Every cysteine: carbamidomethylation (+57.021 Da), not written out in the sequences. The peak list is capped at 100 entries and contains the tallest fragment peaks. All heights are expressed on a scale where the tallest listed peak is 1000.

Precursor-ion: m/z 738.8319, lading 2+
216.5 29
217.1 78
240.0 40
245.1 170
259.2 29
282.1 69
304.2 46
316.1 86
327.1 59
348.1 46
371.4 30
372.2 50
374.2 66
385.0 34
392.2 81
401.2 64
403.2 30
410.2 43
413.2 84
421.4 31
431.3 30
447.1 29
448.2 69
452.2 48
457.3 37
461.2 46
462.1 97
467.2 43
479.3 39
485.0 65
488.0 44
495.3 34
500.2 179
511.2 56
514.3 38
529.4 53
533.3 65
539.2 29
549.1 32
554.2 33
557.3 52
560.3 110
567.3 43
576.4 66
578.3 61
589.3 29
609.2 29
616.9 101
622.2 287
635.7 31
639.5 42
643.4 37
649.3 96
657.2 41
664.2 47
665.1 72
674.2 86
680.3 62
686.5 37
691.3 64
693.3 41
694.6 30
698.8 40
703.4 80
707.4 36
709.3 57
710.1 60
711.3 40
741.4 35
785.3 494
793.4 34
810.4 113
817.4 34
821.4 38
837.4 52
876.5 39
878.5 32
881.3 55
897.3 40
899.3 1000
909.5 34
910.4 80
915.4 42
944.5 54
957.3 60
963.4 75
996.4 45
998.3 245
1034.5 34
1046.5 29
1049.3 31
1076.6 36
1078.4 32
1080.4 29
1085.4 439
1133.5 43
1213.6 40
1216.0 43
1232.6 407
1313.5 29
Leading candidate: LMFSVNYCGEEK, 0.99
Formula: C64H97N15O21S2 | Theoretical neutral mass: 1475.6425 Da | Mass error: +4.6 ppm | Bond coverage: 7 of 11 | Measured neutral mass: 1475.649 Da
Interpreted peaks: 217.1 (a2); 245.1 (b2); 374.2 (b3-H2O); 392.2 (b3); 461.2 (b4-H2O); 462.1 (y4); 479.3 (b4); 500.2 (y8++); 560.3 (b5-H2O); 578.3 (b5); 616.9 (y10++); 622.2 (y5); 674.2 (b6-H2O); 785.3 (y6); 837.4 (b7-H2O); 881.3 (y7-H2O); 899.3 (y7); 998.3 (y8); 1085.4 (y9); 1232.6 (y10); 1313.5 (b11-NH3)

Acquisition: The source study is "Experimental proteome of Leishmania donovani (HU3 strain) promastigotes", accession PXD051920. Species of origin: Leishmania donovani. Deep proteome profiling of Leishmania donovani HU3 promastigotes used for proteogenomic re-annotation of the genome, including new protein-coding genes, N-terminal extensions and post-translational modifications. A single cultured sample was digested by different procedures (S-Trap or in-gel, trypsin or chymotrypsin) and analysed by LC-MS/MS; there are no experimental groups. The sample: strain: HU3; material: promastigote cells; time: mid-logarithmic growth phase; medium: RPMI with 10% fetal bovine serum and hemin. For digestion, trypsin was used. MS used: LTQ Orbitrap Velos. The fragment scans are low resolution (about ±0.5 m/z).